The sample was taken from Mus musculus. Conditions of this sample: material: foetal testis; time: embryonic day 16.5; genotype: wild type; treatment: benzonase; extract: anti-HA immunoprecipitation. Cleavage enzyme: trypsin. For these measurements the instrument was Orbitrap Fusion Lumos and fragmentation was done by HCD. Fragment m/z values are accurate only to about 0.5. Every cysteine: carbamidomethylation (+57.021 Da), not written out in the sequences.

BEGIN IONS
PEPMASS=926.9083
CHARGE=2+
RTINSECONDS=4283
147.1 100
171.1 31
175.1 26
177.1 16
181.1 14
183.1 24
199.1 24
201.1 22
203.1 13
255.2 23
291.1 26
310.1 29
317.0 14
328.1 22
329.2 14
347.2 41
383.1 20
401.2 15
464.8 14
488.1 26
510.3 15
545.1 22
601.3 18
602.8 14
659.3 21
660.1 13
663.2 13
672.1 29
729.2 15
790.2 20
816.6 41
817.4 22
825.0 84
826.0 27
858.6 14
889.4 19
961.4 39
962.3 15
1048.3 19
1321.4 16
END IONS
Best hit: GFPTECISGNMNQNQR
Reliability: near certain, 99%
Mods: only the fixed ones
Error: +1.5 ppm
Intensity explained: 30%
Protein's organism: Mus musculus
Residues whose order the peaks leave open: G1-F2, P3-E5, C6-I7, G9-N10, Q13-Q15
Assigned peaks: 175.1: y1, 545.1: y4, 659.3: y5, 790.2: y6, 961.4: y8, 1048.3: y9, 1321.4: y11, 825.0: y14++, 889.4: y15-H2O++, 177.1: a2, 962.3: y8 iso1